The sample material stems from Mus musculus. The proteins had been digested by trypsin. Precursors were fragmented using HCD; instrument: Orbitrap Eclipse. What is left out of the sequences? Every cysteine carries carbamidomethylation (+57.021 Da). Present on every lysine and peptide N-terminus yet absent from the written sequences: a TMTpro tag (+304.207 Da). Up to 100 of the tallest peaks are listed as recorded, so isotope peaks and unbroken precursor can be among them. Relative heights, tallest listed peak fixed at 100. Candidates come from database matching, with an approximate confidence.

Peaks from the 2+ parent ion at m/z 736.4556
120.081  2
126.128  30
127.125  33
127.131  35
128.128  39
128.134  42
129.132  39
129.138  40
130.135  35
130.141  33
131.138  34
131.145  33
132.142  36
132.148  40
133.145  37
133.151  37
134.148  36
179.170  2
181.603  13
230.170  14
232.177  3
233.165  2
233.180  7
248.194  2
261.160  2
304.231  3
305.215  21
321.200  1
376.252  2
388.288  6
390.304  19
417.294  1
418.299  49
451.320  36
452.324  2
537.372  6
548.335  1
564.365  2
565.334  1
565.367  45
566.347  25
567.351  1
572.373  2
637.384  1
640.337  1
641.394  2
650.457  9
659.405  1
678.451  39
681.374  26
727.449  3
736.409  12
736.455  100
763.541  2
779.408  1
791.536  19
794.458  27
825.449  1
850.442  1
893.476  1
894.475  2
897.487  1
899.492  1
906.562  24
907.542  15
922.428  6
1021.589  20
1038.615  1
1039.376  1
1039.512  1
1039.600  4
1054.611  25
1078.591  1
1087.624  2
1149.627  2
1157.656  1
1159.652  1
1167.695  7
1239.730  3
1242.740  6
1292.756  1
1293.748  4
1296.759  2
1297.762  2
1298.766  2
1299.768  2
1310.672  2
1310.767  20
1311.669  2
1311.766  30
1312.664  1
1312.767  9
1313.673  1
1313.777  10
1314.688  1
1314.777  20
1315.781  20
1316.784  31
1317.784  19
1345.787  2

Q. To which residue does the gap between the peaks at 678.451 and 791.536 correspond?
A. Delta = 113.085; match: leucine or isoleucine (L/I) (residue mass 113.084).

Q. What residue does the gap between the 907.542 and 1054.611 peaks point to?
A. The gap equals 147.069 and corresponds to phenylalanine (F), which has a residue mass of 147.068.

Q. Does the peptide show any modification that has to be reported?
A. The answer is no.

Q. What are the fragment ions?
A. y1 +K 451.320; y2 +D 566.347; y3 +D 681.374; y4 +I 794.458; y5 +I 907.542; y6 +F 1054.611; b1 +L 418.299; b2 +F 565.367; b3 +I 678.451; b4 +I 791.536; b5 +D 906.562; b6 +D 1021.589; y2-H2O 548.335; a1 390.304; a2 537.372; a3 650.457; a4 763.541; precursor-H2O++ 727.449; precursor++ 736.455; int. FI-CO 233.165; int. FI 261.160; immonium F 120.081; whole tag 305.215; reporter ion 126.128; reporter ion 127.125; reporter ion 127.131; reporter ion 128.128; reporter ion 128.134; reporter ion 129.132; reporter ion 129.138; reporter ion 130.135; reporter ion 130.141; reporter ion 131.138; reporter ion 131.145; reporter ion 132.142; reporter ion 132.148; reporter ion 133.145; reporter ion 133.151; reporter ion 134.148; y1 iso1 452.324; y2 iso1 567.351

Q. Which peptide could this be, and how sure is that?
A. LFIIDDK
Certainty: secure, 98%
Close rivals: n/a

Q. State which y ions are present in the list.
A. y1, y2, y3, y4, y5 and y6.

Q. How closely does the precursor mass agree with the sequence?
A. Calculated m/z: 736.4544; error: +1.6 ppm.